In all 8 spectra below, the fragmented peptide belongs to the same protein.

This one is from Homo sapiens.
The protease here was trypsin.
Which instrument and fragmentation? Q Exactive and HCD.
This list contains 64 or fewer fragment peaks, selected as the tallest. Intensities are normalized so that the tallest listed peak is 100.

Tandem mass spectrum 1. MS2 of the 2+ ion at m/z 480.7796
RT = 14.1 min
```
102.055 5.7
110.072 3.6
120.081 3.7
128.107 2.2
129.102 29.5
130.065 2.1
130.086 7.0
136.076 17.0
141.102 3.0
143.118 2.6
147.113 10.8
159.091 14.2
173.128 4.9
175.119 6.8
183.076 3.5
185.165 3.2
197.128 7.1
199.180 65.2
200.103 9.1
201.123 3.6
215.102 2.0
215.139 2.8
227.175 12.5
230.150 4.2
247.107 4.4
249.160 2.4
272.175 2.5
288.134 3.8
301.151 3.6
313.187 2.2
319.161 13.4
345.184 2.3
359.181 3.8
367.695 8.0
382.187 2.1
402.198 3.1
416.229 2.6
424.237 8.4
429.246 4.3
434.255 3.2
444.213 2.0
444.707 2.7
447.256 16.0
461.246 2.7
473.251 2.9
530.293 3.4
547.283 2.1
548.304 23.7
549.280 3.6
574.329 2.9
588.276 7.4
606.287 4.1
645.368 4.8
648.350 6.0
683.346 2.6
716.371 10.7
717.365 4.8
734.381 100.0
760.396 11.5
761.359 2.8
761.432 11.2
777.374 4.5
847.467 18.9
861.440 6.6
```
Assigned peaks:
m/z 129.102: y1-H2O
m/z 130.086: y1-NH3
m/z 147.113: y1
m/z 159.091: imm(W)
m/z 199.180: a2
m/z 227.175: b2
m/z 230.150: internal TK
m/z 288.134: internal WT
m/z 301.151: y3-H2O
m/z 313.187: b5-NH3^2
m/z 319.161: y3
m/z 359.181: y6-NH3^2
m/z 367.695: y6^2
m/z 402.198: internal TKGD
m/z 416.229: internal WTK
m/z 424.237: y7^2
m/z 429.246: y4-H2O
m/z 447.256: y4
m/z 473.251: internal WTKG
m/z 530.293: y5-H2O
m/z 548.304: y5
m/z 716.371: y6-H2O
m/z 734.381: y6
m/z 847.467: y7
Best match: IIWTKGDK (very strong, 99%)
Probably co-isolated: AQLVDMKR (2+), giving y1 175.119, b2 200.103, y3 434.255, y4 549.280, y5 648.350, y6 761.432

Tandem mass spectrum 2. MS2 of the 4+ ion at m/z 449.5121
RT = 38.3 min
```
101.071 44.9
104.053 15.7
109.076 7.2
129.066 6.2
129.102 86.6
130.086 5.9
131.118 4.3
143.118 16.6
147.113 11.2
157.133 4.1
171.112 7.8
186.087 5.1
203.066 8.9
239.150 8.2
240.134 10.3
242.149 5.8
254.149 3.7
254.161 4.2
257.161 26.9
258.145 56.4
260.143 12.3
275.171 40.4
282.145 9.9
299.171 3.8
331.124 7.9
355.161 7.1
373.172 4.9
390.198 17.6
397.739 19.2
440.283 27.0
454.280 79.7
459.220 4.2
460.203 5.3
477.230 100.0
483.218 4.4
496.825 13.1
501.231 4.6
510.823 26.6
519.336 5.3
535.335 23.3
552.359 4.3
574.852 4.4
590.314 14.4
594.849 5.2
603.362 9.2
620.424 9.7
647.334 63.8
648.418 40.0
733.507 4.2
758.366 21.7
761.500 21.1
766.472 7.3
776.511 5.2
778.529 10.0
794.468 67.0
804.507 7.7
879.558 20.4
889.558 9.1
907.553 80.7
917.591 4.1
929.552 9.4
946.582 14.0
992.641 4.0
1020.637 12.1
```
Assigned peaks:
m/z 101.071: imm(Q)
m/z 104.053: imm(M)
m/z 129.102: y1-H2O
m/z 130.086: y1-NH3
m/z 143.118: internal GL-CO
m/z 147.113: y1
m/z 171.112: internal GL
m/z 186.087: internal QG
m/z 203.066: internal SD
m/z 242.149: internal LQ
m/z 254.161: internal PR
m/z 257.161: y2-H2O
m/z 258.145: y2-NH3
m/z 260.143: b2
m/z 275.171: y2
m/z 299.171: internal LQG
m/z 331.124: internal SDQ
m/z 373.172: y3-NH3
m/z 390.198: y3
m/z 397.739: b7^2
m/z 454.280: b8^2
m/z 459.220: y4-H2O
m/z 460.203: y4-NH3
m/z 477.230: y4
m/z 510.823: b9^2
m/z 535.335: internal PRPIA
m/z 574.852: b10^2
m/z 590.314: y5
m/z 594.849: b11-NH3^2
m/z 603.362: b11^2
m/z 647.334: y6
m/z 648.418: internal PRPIAI
m/z 758.366: y7-NH3
m/z 766.472: a7
m/z 794.468: b7
m/z 879.558: a8
m/z 907.553: b8
m/z 992.641: a9
m/z 1020.637: b9
Best match: MKPRPIAILQGLSDQK (very strong, 99%)

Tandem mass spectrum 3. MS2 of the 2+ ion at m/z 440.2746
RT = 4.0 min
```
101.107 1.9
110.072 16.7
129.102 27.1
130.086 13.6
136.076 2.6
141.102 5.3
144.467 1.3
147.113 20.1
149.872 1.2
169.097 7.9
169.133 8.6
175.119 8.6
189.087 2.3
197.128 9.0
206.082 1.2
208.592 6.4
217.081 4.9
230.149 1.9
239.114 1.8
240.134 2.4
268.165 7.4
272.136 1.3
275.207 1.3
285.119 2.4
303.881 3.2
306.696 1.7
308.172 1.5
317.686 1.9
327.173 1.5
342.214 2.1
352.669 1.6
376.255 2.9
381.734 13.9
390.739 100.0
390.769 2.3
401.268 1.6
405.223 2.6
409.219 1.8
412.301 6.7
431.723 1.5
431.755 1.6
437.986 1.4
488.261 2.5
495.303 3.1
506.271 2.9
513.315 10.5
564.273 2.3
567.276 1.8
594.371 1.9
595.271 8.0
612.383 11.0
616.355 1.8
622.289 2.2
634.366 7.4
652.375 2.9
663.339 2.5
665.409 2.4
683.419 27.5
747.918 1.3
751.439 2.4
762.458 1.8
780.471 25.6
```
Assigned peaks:
m/z 101.107: imm(K)
m/z 110.072: imm(H)
m/z 129.102: y1-H2O
m/z 130.086: y1-NH3
m/z 141.102: internal PA-CO
m/z 147.113: y1
m/z 169.097: internal PA
m/z 169.133: a2
m/z 197.128: b2
m/z 230.149: internal TK
m/z 239.114: internal HT
m/z 268.165: b3
m/z 275.207: y2
m/z 306.696: y5^2
m/z 308.172: internal AVH
m/z 342.214: y6^2
m/z 376.255: y3
m/z 381.734: y7-H2O^2
m/z 390.739: y7^2
m/z 405.223: internal PAVH
m/z 409.219: internal AVHT
m/z 495.303: y4-H2O
m/z 506.271: internal PAVHT
m/z 513.315: y4
m/z 594.371: y5-H2O
m/z 612.383: y5
m/z 634.366: internal PAVHTK
m/z 665.409: y6-H2O
m/z 683.419: y6
m/z 762.458: y7-H2O
m/z 780.471: y7
Best match: VPAVHTKK (very strong, 99%)

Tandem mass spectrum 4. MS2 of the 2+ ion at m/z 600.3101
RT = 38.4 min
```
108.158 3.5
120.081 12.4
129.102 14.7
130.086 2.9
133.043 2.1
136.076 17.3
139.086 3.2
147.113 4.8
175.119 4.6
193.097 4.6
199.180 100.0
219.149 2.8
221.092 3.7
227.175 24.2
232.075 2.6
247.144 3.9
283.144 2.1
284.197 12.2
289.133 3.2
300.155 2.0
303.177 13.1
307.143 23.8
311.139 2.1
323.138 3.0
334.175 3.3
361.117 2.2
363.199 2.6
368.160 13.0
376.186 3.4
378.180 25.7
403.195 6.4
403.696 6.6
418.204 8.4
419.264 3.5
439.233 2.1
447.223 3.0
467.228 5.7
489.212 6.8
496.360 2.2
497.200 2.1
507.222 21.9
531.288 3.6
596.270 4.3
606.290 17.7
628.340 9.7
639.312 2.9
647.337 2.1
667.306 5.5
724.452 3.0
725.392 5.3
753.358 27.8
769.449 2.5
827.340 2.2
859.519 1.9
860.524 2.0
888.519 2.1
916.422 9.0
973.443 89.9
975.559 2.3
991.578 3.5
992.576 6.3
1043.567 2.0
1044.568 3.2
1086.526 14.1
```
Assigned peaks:
m/z 120.081: imm(F)
m/z 129.102: y1-H2O
m/z 130.086: y1-NH3
m/z 133.043: imm(C(cam))
m/z 136.076: imm(Y)
m/z 147.113: y1
m/z 193.097: internal GY-CO
m/z 199.180: a2
m/z 219.149: internal FV-CO
m/z 221.092: internal GY
m/z 227.175: b2
m/z 232.075: internal AC[Carbamidomethyl]
m/z 247.144: internal FV
m/z 283.144: internal YF-CO
m/z 284.197: b3
m/z 289.133: y2-H2O
m/z 300.155: internal VEA
m/z 307.143: y2
m/z 311.139: internal YF
m/z 334.175: internal IGY
m/z 361.117: internal EAC[Carbamidomethyl]
m/z 368.160: internal GYF
m/z 376.186: internal FVE
m/z 378.180: y3
m/z 447.223: internal FVEA
m/z 467.228: internal GYFV
m/z 489.212: y4-H2O
m/z 507.222: y4
m/z 606.290: y5
m/z 753.358: y6
m/z 916.422: y7
m/z 973.443: y8
m/z 1086.526: y9
Best match: IIGYFVEAC[Carbamidomethyl]K (very strong, 99%)

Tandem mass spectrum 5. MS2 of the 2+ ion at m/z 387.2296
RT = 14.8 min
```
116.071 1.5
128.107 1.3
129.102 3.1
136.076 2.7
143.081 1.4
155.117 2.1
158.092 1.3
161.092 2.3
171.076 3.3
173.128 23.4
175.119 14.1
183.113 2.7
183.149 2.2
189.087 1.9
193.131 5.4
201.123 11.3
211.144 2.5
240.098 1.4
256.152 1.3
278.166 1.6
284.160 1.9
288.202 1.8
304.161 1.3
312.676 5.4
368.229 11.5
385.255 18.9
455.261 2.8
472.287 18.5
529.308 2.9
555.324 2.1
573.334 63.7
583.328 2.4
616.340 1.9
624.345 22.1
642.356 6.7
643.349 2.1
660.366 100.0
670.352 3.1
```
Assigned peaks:
m/z 158.092: y1-NH3
m/z 161.092: internal ST-CO
m/z 171.076: internal ST-H2O
m/z 173.128: a2
m/z 175.119: y1
m/z 183.113: b2-H2O
m/z 183.149: internal PI-CO
m/z 189.087: internal ST
m/z 201.123: b2
m/z 211.144: internal PI
m/z 278.166: y5-H2O^2
m/z 284.160: b3-H2O
m/z 288.202: y2
m/z 368.229: y3-NH3
m/z 385.255: y3
m/z 455.261: y4-NH3
m/z 472.287: y4
m/z 555.324: y5-H2O
m/z 573.334: y5
m/z 642.356: y6-H2O
m/z 660.366: y6
Best match: ISTSPIR (very strong, 99%)

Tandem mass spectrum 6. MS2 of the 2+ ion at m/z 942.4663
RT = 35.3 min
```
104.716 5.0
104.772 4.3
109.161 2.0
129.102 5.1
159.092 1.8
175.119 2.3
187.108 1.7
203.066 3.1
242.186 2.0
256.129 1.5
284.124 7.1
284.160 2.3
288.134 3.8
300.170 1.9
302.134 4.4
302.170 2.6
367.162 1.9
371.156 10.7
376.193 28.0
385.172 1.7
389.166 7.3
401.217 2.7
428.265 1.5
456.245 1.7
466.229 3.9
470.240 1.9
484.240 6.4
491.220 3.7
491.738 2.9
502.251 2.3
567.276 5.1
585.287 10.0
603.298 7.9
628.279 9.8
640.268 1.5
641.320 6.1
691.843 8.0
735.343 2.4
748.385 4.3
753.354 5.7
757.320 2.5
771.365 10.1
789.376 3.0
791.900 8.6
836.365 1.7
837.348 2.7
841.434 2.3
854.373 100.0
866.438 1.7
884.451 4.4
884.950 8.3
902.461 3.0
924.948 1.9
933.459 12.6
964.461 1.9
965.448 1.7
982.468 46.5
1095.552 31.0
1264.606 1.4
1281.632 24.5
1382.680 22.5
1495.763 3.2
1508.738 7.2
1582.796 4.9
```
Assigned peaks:
m/z 159.092: imm(W)
m/z 175.119: y1
m/z 187.108: internal SV
m/z 203.066: b2
m/z 242.186: internal LK
m/z 284.124: b3-H2O
m/z 284.160: internal SLT-H2O
m/z 288.134: internal TW
m/z 300.170: internal WL
m/z 302.134: b3
m/z 302.170: internal SLT
m/z 371.156: b4-H2O
m/z 376.193: y4
m/z 389.166: b4
m/z 401.217: internal LTW
m/z 428.265: internal WLK
m/z 484.240: b5-H2O
m/z 491.220: y5
m/z 491.738: y9^2
m/z 502.251: b5
m/z 585.287: b6-H2O
m/z 603.298: b6
m/z 628.279: y6
m/z 641.320: y11^2
m/z 691.843: y12^2
m/z 748.385: y13^2
m/z 757.320: y7
m/z 771.365: b7-H2O
m/z 789.376: b7
m/z 791.900: y14^2
m/z 836.365: y8-H2O
m/z 837.348: y8-NH3
m/z 841.434: y15^2
m/z 854.373: y8
m/z 884.451: b8-H2O
m/z 884.950: y16^2
m/z 902.461: b8
m/z 933.459: parent-H2O^2
m/z 964.461: y9-H2O
m/z 965.448: y9-NH3
m/z 982.468: y9
m/z 1095.552: y10
m/z 1264.606: y11-NH3
m/z 1281.632: y11
m/z 1382.680: y12
m/z 1495.763: y13
m/z 1508.738: b13
m/z 1582.796: y14
Best match: DSVSLTWLKPEHDGGSR (very strong, 99%)

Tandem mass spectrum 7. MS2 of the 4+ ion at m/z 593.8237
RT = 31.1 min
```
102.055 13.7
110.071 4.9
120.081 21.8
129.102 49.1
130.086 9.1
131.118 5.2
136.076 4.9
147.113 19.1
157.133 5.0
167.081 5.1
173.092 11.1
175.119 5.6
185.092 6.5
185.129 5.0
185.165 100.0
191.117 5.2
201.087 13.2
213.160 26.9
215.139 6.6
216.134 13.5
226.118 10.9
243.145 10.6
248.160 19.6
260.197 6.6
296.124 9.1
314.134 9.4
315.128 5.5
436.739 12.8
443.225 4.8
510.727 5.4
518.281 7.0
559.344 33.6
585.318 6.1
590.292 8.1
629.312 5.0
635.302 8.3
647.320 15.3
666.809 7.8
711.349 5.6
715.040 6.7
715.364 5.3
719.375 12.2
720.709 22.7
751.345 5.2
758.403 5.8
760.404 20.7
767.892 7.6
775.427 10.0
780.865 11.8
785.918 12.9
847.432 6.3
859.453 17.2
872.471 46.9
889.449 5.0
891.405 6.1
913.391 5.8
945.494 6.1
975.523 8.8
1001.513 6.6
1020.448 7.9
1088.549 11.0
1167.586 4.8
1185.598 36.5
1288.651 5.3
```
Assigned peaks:
m/z 102.055: imm(E)
m/z 120.081: imm(F)
m/z 129.102: y1-H2O
m/z 130.086: y1-NH3
m/z 147.113: y1
m/z 157.133: internal IA-CO
m/z 167.081: internal PS-H2O
m/z 173.092: internal AE-CO
m/z 185.092: internal PS
m/z 185.129: internal IA
m/z 185.165: a2
m/z 201.087: internal AE
m/z 213.160: b2
m/z 215.139: internal TI
m/z 216.134: internal SK
m/z 243.145: internal NK
m/z 248.160: y2
m/z 296.124: internal PSE-H2O
m/z 314.134: internal PSE
m/z 315.128: internal AEN
m/z 436.739: y8^2
m/z 443.225: internal AENK
m/z 559.344: y5
m/z 720.709: y20^3
m/z 758.403: y21^3
m/z 785.918: y15^2
m/z 872.471: y8
m/z 1001.513: y9
m/z 1088.549: y10
m/z 1167.586: y11-H2O
m/z 1185.598: y11
Best match: VIAENKFGLSKPSEPSEPTITK (very strong, 99%)

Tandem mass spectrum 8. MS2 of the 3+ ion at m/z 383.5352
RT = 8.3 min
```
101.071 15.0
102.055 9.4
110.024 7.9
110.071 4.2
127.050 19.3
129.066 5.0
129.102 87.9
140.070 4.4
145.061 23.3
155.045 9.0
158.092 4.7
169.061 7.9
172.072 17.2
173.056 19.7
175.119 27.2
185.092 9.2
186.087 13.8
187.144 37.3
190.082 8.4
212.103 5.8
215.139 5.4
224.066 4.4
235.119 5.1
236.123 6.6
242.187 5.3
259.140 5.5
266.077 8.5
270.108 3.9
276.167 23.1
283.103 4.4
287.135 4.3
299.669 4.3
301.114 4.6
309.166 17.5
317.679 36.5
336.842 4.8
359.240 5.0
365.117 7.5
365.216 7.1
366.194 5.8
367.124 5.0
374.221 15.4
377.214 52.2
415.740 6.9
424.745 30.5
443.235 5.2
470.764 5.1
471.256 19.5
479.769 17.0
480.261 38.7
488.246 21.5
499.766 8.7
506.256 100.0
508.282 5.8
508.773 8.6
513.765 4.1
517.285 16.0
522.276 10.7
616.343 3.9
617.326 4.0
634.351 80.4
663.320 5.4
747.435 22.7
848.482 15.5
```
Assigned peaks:
m/z 101.071: imm(Q)
m/z 102.055: imm(E)
m/z 145.061: a2
m/z 155.045: b2-H2O
m/z 158.092: y1-NH3
m/z 173.056: b2
m/z 175.119: y1
m/z 186.087: internal GQ
m/z 187.144: internal TL-CO
m/z 215.139: internal TL
m/z 242.187: internal LK
m/z 259.140: y2-NH3
m/z 276.167: y2
m/z 283.103: b3-H2O
m/z 287.135: internal GQT
m/z 301.114: b3
m/z 309.166: y5-NH3^2
m/z 317.679: y5^2
m/z 365.216: y6-H2O^2
m/z 374.221: y6^2
m/z 377.214: y3
m/z 415.740: y7-H2O^2
m/z 424.745: y7^2
m/z 479.769: y8-H2O^2
m/z 480.261: y8-NH3^2
m/z 488.246: y4-H2O
m/z 506.256: y4
m/z 508.282: y9-H2O^2
m/z 508.773: y9-NH3^2
m/z 517.285: y9^2
m/z 616.343: y5-H2O
m/z 617.326: y5-NH3
m/z 634.351: y5
m/z 747.435: y6
m/z 848.482: y7
Best match: DGQTLKETTR (very strong, 99%)

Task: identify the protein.
Titin (TTN, Q8WZ42).